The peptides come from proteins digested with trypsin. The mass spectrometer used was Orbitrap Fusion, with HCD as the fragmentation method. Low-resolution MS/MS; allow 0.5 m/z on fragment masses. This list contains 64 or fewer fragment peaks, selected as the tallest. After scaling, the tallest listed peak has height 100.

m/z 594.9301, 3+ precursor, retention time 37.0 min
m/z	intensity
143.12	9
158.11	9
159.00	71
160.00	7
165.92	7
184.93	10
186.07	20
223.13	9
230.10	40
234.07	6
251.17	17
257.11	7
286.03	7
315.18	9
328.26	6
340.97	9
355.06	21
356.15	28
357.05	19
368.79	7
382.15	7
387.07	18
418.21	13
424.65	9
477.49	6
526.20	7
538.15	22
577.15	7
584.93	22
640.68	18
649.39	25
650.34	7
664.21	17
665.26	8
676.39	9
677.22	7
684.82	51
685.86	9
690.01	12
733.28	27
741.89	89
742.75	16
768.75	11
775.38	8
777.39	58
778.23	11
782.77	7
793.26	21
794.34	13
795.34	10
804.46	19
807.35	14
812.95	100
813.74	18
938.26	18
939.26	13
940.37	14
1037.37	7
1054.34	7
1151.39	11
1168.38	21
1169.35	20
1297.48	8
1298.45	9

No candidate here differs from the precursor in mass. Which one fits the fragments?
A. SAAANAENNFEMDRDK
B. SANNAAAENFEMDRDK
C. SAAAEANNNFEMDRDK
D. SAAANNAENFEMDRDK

A

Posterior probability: 99%
Assignments:
m/z 159.00: b2
m/z 230.10: b3
m/z 356.15: b8-H2O++
m/z 418.21: y3
m/z 584.93: y9++
m/z 649.39: y10++
m/z 664.21: y5
m/z 665.26: y5 isotope
m/z 684.82: y11++
m/z 741.89: y12++
m/z 777.39: y13++
m/z 793.26: y6
m/z 794.34: y6 isotope
m/z 812.95: y14++
m/z 940.37: y7
m/z 1037.37: y8-NH3
m/z 1054.34: y8
m/z 1151.39: y9-NH3
m/z 1168.38: y9
m/z 1169.35: y9 isotope
m/z 1297.48: y10